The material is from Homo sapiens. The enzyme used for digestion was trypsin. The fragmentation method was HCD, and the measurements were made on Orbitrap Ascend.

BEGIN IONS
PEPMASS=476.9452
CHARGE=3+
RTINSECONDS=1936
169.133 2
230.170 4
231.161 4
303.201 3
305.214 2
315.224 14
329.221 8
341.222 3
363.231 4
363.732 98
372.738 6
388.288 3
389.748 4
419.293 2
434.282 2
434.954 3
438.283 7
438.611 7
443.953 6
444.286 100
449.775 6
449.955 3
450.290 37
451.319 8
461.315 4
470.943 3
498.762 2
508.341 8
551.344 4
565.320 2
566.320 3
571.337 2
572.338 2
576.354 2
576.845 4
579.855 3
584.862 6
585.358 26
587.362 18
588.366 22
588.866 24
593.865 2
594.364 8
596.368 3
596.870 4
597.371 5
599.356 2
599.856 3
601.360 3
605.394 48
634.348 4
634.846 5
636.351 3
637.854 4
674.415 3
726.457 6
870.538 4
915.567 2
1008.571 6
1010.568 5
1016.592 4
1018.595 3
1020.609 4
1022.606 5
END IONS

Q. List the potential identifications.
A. (tmtpro)-RPVS(ph)PGK(tmtpro) (confidence 95%)

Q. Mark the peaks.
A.
mz,ion
231.161,b1^2+
303.201,y3^2+
305.214,cleaved tag
329.221,b3^2+
363.732,b4-H3PO4^2+
444.286,parent-H3PO4^3+
451.319,y1
461.315,b1
470.943,parent-H2O^3+
508.341,y2
588.366,y3-NH3
605.394,y3
674.415,y4-H3PO4
726.457,b4-H3PO4
870.538,y6-H3PO4

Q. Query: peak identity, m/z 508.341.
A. Assignment for m/z 508.341: y2, i.e. the last 2 residues (GK), charge 1+.

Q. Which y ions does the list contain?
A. y1, y2 and y3.

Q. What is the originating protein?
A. Transcription factor HIVEP2 (HIVEP2, P31629), residues 2115 to 2121.

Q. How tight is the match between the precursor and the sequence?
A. Referenced to the computed m/z of 476.9455, the error is -0.6 ppm.